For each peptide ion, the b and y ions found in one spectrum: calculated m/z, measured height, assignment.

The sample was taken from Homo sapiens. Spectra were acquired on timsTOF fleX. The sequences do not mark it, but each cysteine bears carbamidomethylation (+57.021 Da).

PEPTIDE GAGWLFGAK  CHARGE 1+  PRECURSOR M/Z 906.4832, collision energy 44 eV
422.240	100	y4
485.251	58	b5
535.324	30	y5
632.319	56	b6
689.341	95	b7
721.403	66	y6
760.378	78	b8
778.425	60	y7

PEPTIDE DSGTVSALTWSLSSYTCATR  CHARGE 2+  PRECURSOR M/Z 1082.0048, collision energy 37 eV
276.167	78	y2
361.135	92	b4
608.282	65	y5
618.273	36	b7
731.357	100	b8
771.345	51	y6
945.409	21	y8
1018.484	82	b10
1058.494	44	y9
1145.526	66	y10
1218.600	79	b12
1432.653	12	y12

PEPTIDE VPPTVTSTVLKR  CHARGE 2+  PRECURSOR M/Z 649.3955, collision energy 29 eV
395.229	18	b4
494.297	48	b5
682.377	14	b7
703.446	100	y6
804.494	43	y7
882.493	28	b9
903.562	37	y8
1004.610	35	y9
1101.663	32	y10

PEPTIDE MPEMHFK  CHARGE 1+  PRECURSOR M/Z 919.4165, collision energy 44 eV
294.181	33	y2
431.240	100	y3
562.281	51	y4
626.242	35	b5
691.323	33	y5
773.311	45	b6
788.376	31	y6

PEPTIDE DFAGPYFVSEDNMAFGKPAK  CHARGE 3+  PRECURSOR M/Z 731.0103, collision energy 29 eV
263.103	52	b2
315.203	60	y3
334.140	48	b3
391.161	40	b4
443.298	50	y4
647.388	44	y6
651.277	40	b6
718.425	62	y7
852.409	69	y15^2+
897.414	49	b8
900.935	100	y16^2+
929.446	99	y17^2+
964.964	50	y18^2+
1342.559	39	b12